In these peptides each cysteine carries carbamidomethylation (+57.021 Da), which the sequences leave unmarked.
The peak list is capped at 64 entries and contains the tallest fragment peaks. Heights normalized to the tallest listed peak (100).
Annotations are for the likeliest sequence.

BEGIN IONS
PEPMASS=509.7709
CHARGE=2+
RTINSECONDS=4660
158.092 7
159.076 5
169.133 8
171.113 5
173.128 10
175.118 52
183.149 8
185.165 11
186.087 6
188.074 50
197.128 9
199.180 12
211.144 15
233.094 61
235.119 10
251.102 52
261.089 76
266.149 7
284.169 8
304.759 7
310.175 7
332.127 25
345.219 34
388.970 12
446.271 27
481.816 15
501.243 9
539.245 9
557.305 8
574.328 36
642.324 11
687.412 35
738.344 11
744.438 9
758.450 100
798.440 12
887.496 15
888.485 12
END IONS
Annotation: 175.118 (y1); 446.271 (y4); 574.328 (y5); 687.412 (y6); 758.450 (y7); 887.496 (y8); 261.089 (b2); 332.127 (b3); 158.092 (y1-NH3); 557.305 (y5-NH3); 233.094 (a2); 159.076 (internal-SA)
Interpretation: MEALQSAIR, confident
Modified residues: none
Precursor error: -0.5 ppm
Explained intensity: 55%
Bond coverage: 6 of 8
Taxon: Pseudomonas aeruginosa

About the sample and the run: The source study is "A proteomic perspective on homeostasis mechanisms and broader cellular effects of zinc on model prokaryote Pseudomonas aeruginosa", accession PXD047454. The sample comes from Pseudomonas aeruginosa PAO1. Sample conditions: material: cells; medium: M9 minimal medium; time: 16 h (mid-log phase). The sample was digested using trypsin. MS instrument: Q Exactive.